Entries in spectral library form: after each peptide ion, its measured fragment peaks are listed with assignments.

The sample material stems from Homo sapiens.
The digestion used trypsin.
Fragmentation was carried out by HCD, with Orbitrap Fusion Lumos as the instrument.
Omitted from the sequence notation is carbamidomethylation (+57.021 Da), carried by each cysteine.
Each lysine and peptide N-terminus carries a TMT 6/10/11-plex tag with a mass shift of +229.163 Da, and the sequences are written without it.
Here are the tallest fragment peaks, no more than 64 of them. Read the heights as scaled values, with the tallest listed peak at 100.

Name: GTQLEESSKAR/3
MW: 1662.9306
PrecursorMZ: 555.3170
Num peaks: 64
110.071 9
175.118 27 y1
178.325 26
230.170 79 tag ion
273.211 12
287.193 8 b1
301.207 21
351.730 8
360.244 5 a2
376.274 9
388.241 13 b2
389.243 24 y5^2
389.298 5
405.267 8
444.761 5 y6-18^2
453.764 13 y6^2
454.264 13 y6^2 13C
488.297 7 a3
491.780 8
516.299 40 b3
522.828 22
523.328 54
523.830 75
540.979 8
545.649 6
546.826 7
547.317 5
549.649 27 prec-17^3
602.314 7
629.382 20 b4
689.881 7
709.895 9 b9^2
710.401 13 b9^2 13C
717.894 5
718.397 14
731.912 6
744.447 12
745.421 24 b10^2
745.907 22
750.438 6
751.410 5
752.386 5
753.402 9
753.912 46
754.413 100
758.424 21 b5
760.447 5 y5-17
777.475 9 y5
887.486 10
888.504 14 y6-18
890.519 14
907.519 7
952.503 18
953.507 30
974.500 6 b7
1035.565 8 y7
1036.549 6
1149.654 6
1349.693 6
1350.694 9
1351.674 6
1352.684 6
1354.692 7
1356.725 6
Probability correct: 0.99

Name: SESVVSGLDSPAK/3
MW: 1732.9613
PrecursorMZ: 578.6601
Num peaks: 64
110.071 44
120.080 33
136.075 13
143.118 11 GL-28 internal
156.076 8
157.097 6
169.097 6 PA internal
171.113 6 GL internal
171.149 27
175.118 14
178.325 41
185.164 18
229.117 6 LD internal
230.170 87 tag ion
248.180 14
272.686 43 y3^2
301.206 10
313.243 7
373.172 12 SGLD internal
376.276 100 y1
386.266 6
400.723 8
446.245 9 b2
447.313 57 y2
463.305 10
489.360 19
515.268 7 b3-18
525.323 27
529.302 11
530.312 6
533.277 33 b3
544.365 81 y3
560.337 6
561.335 11
602.445 14
604.351 17 a4
610.874 10
614.334 6 b4-18
624.336 10
631.394 28 y4
632.345 87 b4
649.388 8
668.389 8
676.368 7
677.373 10
683.876 7
703.409 7
715.531 15
726.400 6
728.414 15 y5-18
731.413 49 b5
746.426 27 y5
761.419 34
764.409 10
767.348 9
768.414 9
789.441 6
790.436 6
800.433 6 b6-18
818.447 21 b6
857.463 16 b7-18
875.466 52 b7
878.589 10
1103.582 11 b9
Probability correct: 0.99

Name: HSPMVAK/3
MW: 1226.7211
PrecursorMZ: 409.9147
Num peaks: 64
110.071 3 imm(H)
153.102 8
158.092 2
170.121 8
173.149 7
175.119 11
175.156 3
178.326 6
184.118 8 b1^2
186.152 3
198.631 6
201.105 6 PM-28 internal
204.631 2
212.629 8
213.636 3
218.629 12 b2-18^2
227.634 12 b2^2
229.100 4 PM internal
230.170 45 tag ion
230.197 2
247.158 10
248.181 2
253.158 14
261.155 28
262.163 20
267.156 7 b3-18^2
272.172 2
276.160 20 b3^2
292.196 2
303.681 2
327.684 3
331.217 2
339.234 9 a1
340.687 2
341.681 4 b4^2
367.229 32 b1
375.275 2
376.276 47 y1
386.261 2
387.754 2
401.289 2
424.251 41
426.266 10 a2
429.302 3 y2-18
435.250 2
436.251 46 b2-18
444.301 4
446.310 3
447.313 100 y2
453.260 2
454.261 66 b2
473.327 2
500.356 2
521.302 2
533.302 2 b3-18
545.352 7
546.380 48 y3
551.315 4 b3
654.358 15 a4
661.406 2
662.406 3
663.411 4
677.421 13 y4
682.353 21 b4
Probability correct: 0.99

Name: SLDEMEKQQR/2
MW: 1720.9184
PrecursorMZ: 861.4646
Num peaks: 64
156.123 6
157.132 6
173.150 5
175.118 19 y1
175.156 5
178.329 34
186.152 4
188.159 4
230.170 46 tag ion
289.207 8 a1
303.178 4 y2
317.202 20 b1
343.256 4
376.272 4
402.292 5 a2
430.288 7 b2
431.236 5 y3
524.792 6 y6^2
545.314 44 b3
580.308 4 y7-18^2
589.313 32 y7^2
646.358 8 b7^2
646.826 4 y8^2
674.355 14 b4
703.369 4 y9^2
710.381 5 b8^2
760.422 8
774.404 9 b9^2
775.394 5
782.914 15
783.414 33
788.493 27 y4
797.371 15
805.393 6 b5
829.924 5
831.452 33
831.931 5
840.458 9
843.485 4
843.950 6
844.450 9
846.463 5
852.462 42 prec-18^2
852.953 100 prec-17^2
917.537 6 y5
934.441 19 b6
1021.512 4
1048.578 14 y6
1159.602 5 y7-18
1160.589 7 y7-17
1177.615 37 y7
1292.650 14 y8
1405.730 13 y9
1409.668 4
1419.763 4 b8
1475.708 4
1492.765 17
1547.786 16
1549.785 13
1550.813 4
1563.800 5
1564.802 35
1565.800 40
1566.805 42
Probability correct: 0.99